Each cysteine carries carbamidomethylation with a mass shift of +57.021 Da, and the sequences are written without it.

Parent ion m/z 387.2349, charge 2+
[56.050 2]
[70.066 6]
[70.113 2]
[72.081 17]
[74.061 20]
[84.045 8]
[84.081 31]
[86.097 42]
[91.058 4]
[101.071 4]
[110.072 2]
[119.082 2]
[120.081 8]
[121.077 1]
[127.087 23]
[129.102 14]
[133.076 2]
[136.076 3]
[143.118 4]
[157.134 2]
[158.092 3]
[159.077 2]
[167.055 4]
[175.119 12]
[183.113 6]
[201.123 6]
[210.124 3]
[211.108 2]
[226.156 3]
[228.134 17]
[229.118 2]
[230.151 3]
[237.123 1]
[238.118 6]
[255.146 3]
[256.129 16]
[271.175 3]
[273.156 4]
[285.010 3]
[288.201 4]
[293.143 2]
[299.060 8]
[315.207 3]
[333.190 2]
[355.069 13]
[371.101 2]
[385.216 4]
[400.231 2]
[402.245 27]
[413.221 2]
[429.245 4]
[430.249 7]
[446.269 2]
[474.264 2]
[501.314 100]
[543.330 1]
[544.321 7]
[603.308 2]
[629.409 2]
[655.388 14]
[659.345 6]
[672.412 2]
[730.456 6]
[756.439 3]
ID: K(+43.01)LSGGIR
Confidence: 0.50
Precursor neutral mass: 772.455 Da
Interpreted peaks:
Imm-L/I 86.097
y4 402.245
y1 175.119
y4-NH3 385.216
b4 429.245
y2 288.201
y2-NH3 271.175
y1-NH3 158.092

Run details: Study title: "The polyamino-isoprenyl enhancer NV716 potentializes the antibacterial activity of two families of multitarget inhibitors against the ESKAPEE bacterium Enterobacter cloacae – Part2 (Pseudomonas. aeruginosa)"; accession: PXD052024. The specimen is from Pseudomonas aeruginosa BWHPSA046. The sample: strain: PAO1; material: total cell lysate; extract: streptavidin enrichment of desthiobiotin-clicked proteins. Digestion protease: trypsin. Note that the instrument was Q Exactive Plus. Fragment peaks have been charge-reduced to 1+ wherever their charge could be determined.